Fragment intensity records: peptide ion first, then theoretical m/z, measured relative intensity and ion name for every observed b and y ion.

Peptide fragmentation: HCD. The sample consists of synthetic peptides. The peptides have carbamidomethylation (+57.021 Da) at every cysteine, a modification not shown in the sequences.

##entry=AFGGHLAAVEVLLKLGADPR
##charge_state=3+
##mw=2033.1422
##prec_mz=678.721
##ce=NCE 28
m/z,RA,Annotation
272.17,100.00,y2
882.00,66.99,b18++
760.45,6.18,b15++
583.30,5.17,b6
1278.72,4.61,b13
515.26,4.03,y5
953.48,4.01,b10
1052.55,3.77,b11
1165.64,3.46,b12
526.78,3.30,b11++
628.34,3.03,y6
470.21,3.01,b5
824.44,2.78,b9
654.34,2.38,b7
756.44,2.06,y7
175.12,2.04,y1
908.53,2.02,y18++
725.37,1.88,b8
782.97,1.77,y15++
726.43,1.72,y14++
788.96,1.29,b16++
869.52,1.09,y8
219.11,0.84,b2
477.25,0.73,b10++
690.91,0.70,y13++
378.72,0.65,y7++
END

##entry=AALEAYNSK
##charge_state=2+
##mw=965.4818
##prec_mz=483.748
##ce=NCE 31
m/z,RA,Annotation
711.33,100.00,y6
582.29,80.22,y5
824.41,54.30,y7
143.08,30.27,b2
511.25,25.54,y4
348.19,16.64,y3
234.14,14.21,y2
256.17,13.39,b3
147.11,12.56,y1
412.71,11.96,y7++
895.45,8.47,y8
385.21,7.33,b4
END

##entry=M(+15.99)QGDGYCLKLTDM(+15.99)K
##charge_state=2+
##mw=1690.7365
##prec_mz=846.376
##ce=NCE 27
m/z,RA,Annotation
294.15,100.00,y2
1416.65,51.66,y12
623.31,48.51,y5
1244.60,47.68,y10
1398.60,47.00,b12
276.10,42.65,b2
448.15,42.14,b4
510.22,33.20,y4
751.40,21.45,y6
1024.52,20.29,y8
708.83,17.27,y12++
409.18,16.91,y3
941.35,15.27,b8
699.81,14.55,b12++
1069.44,14.43,b9
1182.53,13.60,b10
864.49,12.92,y7
622.80,12.03,y10++
1359.63,11.19,y11
1283.58,10.53,b11
1187.58,10.17,y9
147.11,8.43,y1
333.12,8.37,b3
772.86,7.66,y13++
505.17,6.62,b5
END

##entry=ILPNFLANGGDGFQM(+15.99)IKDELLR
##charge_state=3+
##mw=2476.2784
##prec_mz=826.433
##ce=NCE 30
m/z,RA,Annotation
890.44,100.00,y16++
946.98,65.41,y17++
1126.06,53.12,y20++
854.92,48.81,y15++
1020.51,39.80,y18++
797.90,29.11,y14++
227.18,26.26,b2
1077.54,15.93,y19++
683.36,12.83,y11++
530.33,11.17,y4
645.36,9.99,y5
END

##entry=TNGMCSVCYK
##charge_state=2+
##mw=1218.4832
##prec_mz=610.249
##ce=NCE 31
m/z,RA,Annotation
816.34,100.00,y6
1004.40,75.83,y8
470.21,59.38,y3
273.12,47.17,b3
656.31,43.68,y5
216.10,38.31,b2
310.18,21.91,y2
569.28,20.67,y4
947.38,20.00,y7
147.11,12.38,y1
408.67,8.08,y6++
1118.44,3.36,y9
474.19,3.05,y7++
404.16,1.95,b4
564.19,1.82,b5
END

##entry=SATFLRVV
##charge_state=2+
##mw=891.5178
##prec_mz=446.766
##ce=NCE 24
m/z,RA,Annotation
734.46,100.00,y6
486.34,76.03,y4
633.41,74.85,y5
159.08,45.34,b2
367.73,35.25,y6++
260.12,19.79,b3
373.26,15.21,y3
317.21,10.67,y5++
118.09,8.67,y1
676.38,5.95,b6
338.69,4.02,b6++
217.15,3.57,y2
388.23,2.84,b7++
805.49,2.45,y7
END